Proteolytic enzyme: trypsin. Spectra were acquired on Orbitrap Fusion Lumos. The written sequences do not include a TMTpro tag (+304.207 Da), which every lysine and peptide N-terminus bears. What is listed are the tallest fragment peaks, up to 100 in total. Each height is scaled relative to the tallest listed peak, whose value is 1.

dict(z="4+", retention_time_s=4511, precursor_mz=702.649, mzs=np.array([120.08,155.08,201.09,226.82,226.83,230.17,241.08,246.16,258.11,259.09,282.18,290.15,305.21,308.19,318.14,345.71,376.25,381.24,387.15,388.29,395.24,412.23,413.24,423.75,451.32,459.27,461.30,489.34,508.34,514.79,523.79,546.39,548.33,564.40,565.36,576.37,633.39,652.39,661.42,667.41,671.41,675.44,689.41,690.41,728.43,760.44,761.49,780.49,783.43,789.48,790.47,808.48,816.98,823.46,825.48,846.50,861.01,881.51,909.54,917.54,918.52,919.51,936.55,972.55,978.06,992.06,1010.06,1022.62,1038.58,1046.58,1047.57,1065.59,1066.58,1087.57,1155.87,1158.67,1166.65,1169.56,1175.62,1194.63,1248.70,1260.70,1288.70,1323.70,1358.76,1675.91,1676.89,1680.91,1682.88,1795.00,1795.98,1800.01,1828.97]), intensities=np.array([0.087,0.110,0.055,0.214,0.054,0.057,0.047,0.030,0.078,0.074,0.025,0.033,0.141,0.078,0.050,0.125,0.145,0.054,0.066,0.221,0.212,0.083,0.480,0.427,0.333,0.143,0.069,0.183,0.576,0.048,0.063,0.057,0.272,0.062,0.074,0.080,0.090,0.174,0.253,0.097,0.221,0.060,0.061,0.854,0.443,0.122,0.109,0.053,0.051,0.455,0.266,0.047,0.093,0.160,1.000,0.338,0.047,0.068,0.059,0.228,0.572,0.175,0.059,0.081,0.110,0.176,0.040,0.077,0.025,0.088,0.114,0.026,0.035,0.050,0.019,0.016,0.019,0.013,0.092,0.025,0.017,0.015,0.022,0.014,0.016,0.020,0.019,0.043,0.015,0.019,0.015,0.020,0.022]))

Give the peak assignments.
* 451.32 = y1
* 508.34 = y2
* 671.41 = y3
* 728.43 = y4
* 825.48 = y5
* 413.24 = y5(2+)
* 972.55 = y6
* 1087.57 = y7
* 760.44 = y8(2+)
* 816.98 = y9(2+)
* 881.51 = y10(2+)
* 1010.06 = y13(2+)
* 376.25 = b1
* 489.34 = b2
* 576.37 = b3
* 633.39 = b4
* 690.41 = b5
* 789.48 = b6
* 846.50 = b7
* 917.54 = b8
* 1046.58 = b9
* 1175.62 = b10
* 1288.70 = b11
* 861.01 = b12(2+)
* 918.52 = b13(2+)
* 992.06 = b14(2+)
* 761.49 = a6
* 155.08 = internal-PG
* 201.09 = internal-AE
* 241.08 = internal-EE-18
* 258.11 = internal-GAE
* 259.09 = internal-EE
* 318.14 = internal-PGY
* 387.15 = internal-GAEE
* 546.39 = internal-LK
* 548.33 = internal-KD
* 661.42 = internal-LKD
* 675.44 = internal-ELK
* 808.48 = internal-LKDF
* 120.08 = imm(F)
* 305.21 = tag ion

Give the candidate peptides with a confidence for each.
ALSGGVGAEELKDFPGYGK (99%)

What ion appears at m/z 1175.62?
The ion observed at m/z 1175.62 is b10. It represents the first 10 residues (ALSGGVGAEE), charge 1+.